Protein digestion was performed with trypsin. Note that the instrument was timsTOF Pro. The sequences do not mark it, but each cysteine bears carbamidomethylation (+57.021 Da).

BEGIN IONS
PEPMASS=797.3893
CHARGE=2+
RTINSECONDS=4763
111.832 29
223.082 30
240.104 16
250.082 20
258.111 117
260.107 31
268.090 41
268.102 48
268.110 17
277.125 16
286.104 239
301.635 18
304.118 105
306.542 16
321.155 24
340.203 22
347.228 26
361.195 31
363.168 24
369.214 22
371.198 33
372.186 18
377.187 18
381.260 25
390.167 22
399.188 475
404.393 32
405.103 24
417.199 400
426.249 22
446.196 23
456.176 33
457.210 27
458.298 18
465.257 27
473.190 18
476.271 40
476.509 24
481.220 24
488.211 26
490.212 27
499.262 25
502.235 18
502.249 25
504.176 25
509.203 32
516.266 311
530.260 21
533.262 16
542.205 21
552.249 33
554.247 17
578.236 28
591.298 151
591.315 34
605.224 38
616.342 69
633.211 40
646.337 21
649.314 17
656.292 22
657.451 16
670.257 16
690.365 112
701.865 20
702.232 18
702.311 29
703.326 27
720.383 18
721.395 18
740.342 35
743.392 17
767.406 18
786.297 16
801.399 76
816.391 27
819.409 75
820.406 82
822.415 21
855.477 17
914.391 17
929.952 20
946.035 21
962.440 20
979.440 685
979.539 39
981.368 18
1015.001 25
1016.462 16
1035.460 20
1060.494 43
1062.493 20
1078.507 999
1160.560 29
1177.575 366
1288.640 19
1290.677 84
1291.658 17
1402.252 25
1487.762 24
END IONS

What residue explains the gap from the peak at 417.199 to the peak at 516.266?
The residue matching the gap of 99.067 is valine (V), residue mass 99.068.

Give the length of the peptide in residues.
14 residues long.

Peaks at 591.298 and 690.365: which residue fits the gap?
Here the gap is 99.067, a match for valine (V) with its residue mass of 99.068.

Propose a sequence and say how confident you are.
[+42.0106]-SSSLVVCEVDESLK
Reliability: 0.99

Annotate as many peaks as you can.
m/z 260.11: int(VC)
m/z 286.10: b3-H2O
m/z 347.23: y3
m/z 399.19: b4-H2O
m/z 417.20: b4
m/z 473.19: int(EVDE)
m/z 476.27: y4
m/z 481.22: y8-H2O++
m/z 504.18: int(CEVD)
m/z 516.27: b5
m/z 591.30: y5
m/z 690.37: y6
m/z 801.40: y7-H2O
m/z 819.41: y7
m/z 979.44: y8
m/z 1060.49: y9-H2O
m/z 1078.51: y9
m/z 1160.56: y10-NH3
m/z 1177.58: y10